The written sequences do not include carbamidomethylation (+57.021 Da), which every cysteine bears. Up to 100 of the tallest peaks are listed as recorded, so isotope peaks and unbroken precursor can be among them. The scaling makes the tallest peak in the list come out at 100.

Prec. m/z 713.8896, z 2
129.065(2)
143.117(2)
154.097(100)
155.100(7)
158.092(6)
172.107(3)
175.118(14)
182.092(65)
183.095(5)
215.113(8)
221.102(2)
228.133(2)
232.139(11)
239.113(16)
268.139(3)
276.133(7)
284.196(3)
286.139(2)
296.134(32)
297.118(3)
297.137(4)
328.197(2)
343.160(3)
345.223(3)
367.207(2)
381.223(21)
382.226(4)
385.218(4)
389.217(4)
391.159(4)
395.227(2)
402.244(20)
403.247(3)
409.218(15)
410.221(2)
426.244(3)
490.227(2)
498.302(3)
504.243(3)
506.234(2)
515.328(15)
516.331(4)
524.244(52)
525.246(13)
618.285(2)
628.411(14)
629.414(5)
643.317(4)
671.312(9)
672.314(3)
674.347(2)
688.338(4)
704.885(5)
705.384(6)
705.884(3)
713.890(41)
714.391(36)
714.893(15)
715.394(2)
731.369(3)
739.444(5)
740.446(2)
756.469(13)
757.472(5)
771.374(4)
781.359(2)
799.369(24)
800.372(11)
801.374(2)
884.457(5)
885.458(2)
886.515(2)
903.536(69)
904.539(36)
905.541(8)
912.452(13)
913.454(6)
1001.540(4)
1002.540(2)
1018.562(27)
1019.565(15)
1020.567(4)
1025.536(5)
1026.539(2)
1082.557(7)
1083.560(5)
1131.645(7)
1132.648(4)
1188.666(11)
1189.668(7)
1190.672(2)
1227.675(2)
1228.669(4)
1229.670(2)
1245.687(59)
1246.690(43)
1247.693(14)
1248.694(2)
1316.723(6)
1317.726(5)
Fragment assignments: none
Peptide: none found

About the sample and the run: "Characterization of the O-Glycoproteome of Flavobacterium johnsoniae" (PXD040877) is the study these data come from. The sample is from Flavobacterium johnsoniae UW101. The sample: strain: UW101; material: soluble fraction; extract: SDS-PAGE gel bands, trypsin digest. The enzyme used for digestion was trypsin. Data were collected on Orbitrap Fusion Lumos.